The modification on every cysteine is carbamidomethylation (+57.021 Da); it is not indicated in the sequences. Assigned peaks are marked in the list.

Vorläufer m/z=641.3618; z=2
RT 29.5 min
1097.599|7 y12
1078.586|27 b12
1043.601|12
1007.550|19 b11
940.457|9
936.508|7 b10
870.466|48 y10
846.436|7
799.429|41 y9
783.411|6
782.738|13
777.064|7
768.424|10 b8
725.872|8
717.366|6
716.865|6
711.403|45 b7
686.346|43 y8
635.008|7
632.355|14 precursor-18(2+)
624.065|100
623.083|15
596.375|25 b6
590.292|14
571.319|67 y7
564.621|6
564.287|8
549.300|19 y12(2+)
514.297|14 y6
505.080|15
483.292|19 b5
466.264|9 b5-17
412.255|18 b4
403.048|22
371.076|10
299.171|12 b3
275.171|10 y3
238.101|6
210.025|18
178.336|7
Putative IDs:
#1 AINIALDGPAAAGK - 0.99
PTMs: none
Formula: C56H96N16O18
Theoretical neutral mass: 1280.7089 Da
Error: +0.2 ppm
Share of listed intensity explained: 60%
Bonds covered: 10 of 13
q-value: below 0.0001
Precursor neutral mass: 1280.709 Da
Stretches of unproven order: A1-I2, P9-A10, G13-K14

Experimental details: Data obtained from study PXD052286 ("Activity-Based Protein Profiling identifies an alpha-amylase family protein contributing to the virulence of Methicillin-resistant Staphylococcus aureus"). Sample from Staphylococcus aureus. Conditions of this sample: strain: USA300 JE2; material: cells; medium: tryptic soy agar with 100 mM MgCl2; time: 24 h growth; extract: streptavidin enrichment of probe-labelled proteins. Peptides were generated by digestion with trypsin. Setup: LTQ Orbitrap, CID.